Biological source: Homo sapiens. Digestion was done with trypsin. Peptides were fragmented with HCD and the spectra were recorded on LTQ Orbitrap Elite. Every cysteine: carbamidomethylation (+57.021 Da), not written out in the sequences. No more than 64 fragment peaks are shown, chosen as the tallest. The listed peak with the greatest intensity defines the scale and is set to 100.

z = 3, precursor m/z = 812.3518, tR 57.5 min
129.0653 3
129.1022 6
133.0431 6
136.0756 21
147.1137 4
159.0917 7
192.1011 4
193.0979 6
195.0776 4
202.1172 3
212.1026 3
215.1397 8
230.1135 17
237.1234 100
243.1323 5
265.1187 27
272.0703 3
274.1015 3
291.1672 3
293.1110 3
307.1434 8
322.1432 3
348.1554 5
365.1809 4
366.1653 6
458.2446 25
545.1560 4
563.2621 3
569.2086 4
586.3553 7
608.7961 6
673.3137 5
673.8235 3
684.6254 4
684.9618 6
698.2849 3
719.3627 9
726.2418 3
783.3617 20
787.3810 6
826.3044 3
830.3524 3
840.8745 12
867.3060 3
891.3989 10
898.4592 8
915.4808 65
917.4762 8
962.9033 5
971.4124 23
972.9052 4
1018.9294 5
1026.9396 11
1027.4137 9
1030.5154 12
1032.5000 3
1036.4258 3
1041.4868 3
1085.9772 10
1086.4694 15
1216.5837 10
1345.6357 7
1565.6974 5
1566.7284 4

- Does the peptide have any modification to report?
  The answer is no.

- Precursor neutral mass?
  Evaluating 3 × (m/z − 1.00728) gives 2434.034 Da.

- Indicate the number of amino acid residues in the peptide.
  It has 19 residues.

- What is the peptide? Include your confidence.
  TYTQCTDGYEWDPVRQQCK
Match confidence: 99%

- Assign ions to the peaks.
  129.1022 y1-H2O, 133.0431 imm. C(cam), 136.0756 imm. Y, 147.1137 y1, 159.0917 imm. W, 202.1172 TQ-CO internal, 212.1026 TQ-H2O internal, 230.1135 TQ internal, 237.1234 a2, 265.1187 b2, 274.1015 TDG internal, 293.1110 YE internal, 307.1434 y2, 348.1554 b3-H2O, 366.1653 b3, 458.2446 y7++, 563.2621 y4, 608.7961 y9++, 673.3137 y10++, 719.3627 y5, 783.3617 y12++, 840.8745 y13++, 891.3989 y14++, 898.4592 y7-NH3, 915.4808 y7, 962.9033 y15-NH3++, 971.4124 y15++, 1026.9396 y16-NH3++, 1030.5154 y8, 1085.9772 y17++, 1086.4694 y17++ isotope, 1216.5837 y9, 1345.6357 y10, 1565.6974 y12

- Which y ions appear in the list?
  y1, y2, y4, y5, y7, y8, y9, y10, y12, y13, y14, y15 and y17.

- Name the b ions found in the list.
  b2 and b3.

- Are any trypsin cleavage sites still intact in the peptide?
  The sequence shows 1: after R15.

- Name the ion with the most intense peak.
  The ion observed at m/z 237.1234 is a2. It represents the first 2 residues (TY), charge 1+, minus CO.